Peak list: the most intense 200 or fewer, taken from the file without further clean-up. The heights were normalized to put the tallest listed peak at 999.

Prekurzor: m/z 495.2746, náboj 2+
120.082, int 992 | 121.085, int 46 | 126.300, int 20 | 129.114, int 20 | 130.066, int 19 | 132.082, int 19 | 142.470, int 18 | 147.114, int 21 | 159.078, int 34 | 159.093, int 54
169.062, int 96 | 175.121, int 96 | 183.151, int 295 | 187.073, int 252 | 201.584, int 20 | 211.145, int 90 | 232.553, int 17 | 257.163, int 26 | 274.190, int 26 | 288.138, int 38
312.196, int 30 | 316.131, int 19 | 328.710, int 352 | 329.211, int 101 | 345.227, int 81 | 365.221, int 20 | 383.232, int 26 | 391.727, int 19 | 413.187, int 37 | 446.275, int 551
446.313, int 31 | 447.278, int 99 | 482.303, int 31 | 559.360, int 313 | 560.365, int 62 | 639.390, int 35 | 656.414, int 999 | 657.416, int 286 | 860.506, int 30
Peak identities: y1 +R (175.121); y2 +V (274.190); y3 +A (345.227); y4 +T (446.275); y5 +I (559.360); y6 +P (656.414); y6 2+ (328.710); y8 +GF (860.506); b2 +EG (187.073); y2-NH3 (257.163); y6-NH3 (639.390); b2-H2O (169.062); b3-H2O (316.131); b4-H2O (413.187); a2 (159.078); int. PI-CO (183.151); int. PI (211.145); int. PIT (312.196); int. PITA (383.232); int. PITAV (482.303); imm. F (120.082); imm. R (129.114); imm. F M+1 (121.085); y6 2+ M+1 (329.211); y4 M+1 (447.278); y5 M+1 (560.365); y6 M+1 (657.416)
Sequences that fit:
#1 EGFPITAVR [0.99]
PTMs: none; Bond coverage: 8 of 8; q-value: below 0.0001; Protein match: Cyclin-dependent kinase 12 (LOC113492083, A0A7E5VA88); Order not shown by the fragments: none

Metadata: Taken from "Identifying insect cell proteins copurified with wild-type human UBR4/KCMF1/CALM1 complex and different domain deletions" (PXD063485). Sample species: Trichoplusia ni. Complexes overexpressed in High Five cells, purified by HisTrap and size-exclusion chromatography; in-solution urea denaturation, DTT/IAA, digestion with trypsin, LysC or AspN (semi-specific N-terminal search); Orbitrap Exploris 480. Sample details: strain: High Five cells; material: purified recombinant human UBR4/KCMF1/CALM1 complex with copurified insect proteins; extract: HisTrap affinity and size-exclusion purification. Proteolysis was carried out with trypsin. Fragmentation was carried out by HCD, with Orbitrap Exploris 480 as the instrument.